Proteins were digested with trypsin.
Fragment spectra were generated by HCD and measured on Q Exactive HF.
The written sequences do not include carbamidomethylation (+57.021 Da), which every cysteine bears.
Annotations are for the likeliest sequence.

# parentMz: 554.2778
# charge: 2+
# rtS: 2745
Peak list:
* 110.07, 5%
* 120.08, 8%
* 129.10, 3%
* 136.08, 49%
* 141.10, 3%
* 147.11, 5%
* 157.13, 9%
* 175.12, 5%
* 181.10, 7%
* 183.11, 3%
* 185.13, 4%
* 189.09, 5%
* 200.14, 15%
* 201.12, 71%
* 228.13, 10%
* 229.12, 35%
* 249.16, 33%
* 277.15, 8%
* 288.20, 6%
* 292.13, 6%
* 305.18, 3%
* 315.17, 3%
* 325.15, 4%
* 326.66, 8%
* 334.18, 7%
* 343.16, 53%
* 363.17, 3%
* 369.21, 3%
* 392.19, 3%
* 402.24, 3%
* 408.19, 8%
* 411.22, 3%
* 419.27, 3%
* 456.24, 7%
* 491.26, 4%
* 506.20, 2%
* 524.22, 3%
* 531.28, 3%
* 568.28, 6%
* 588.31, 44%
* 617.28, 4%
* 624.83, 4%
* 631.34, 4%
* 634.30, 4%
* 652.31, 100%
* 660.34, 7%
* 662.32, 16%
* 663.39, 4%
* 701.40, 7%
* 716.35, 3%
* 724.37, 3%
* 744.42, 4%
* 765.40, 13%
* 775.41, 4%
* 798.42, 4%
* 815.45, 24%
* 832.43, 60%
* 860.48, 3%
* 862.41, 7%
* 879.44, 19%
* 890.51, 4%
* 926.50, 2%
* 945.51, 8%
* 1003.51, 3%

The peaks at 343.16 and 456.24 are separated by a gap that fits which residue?
The gap comes to 113.08. The residue that fits is leucine or isoleucine (L/I), residue mass 113.08.

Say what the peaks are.
147.11 = y1 +K; 408.19 = y4 +GGM(ox); 652.31 = y6 +PF; 326.66 = y6++; 765.40 = y7 +L; 879.44 = y8 +N; 229.12 = b2 +DL; 343.16 = b3 +N; 456.24 = b4 +L; 129.10 = y1-H2O; 491.26 = y5-CH4SO; 588.31 = y6-CH4SO; 701.40 = y7-CH4SO; 862.41 = y8-NH3; 325.15 = b3-H2O; 201.12 = a2; 315.17 = a3; 200.14 = int(LN-CO); 228.13 = int(LN); 120.08 = immonium F

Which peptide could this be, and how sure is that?
DLNLPFGGM(ox)K
Estimated confidence: 99%

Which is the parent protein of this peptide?
2-aminomuconic semialdehyde dehydrogenase (ALDH8A1, A0A2U9CVL4), residues 455 to 464.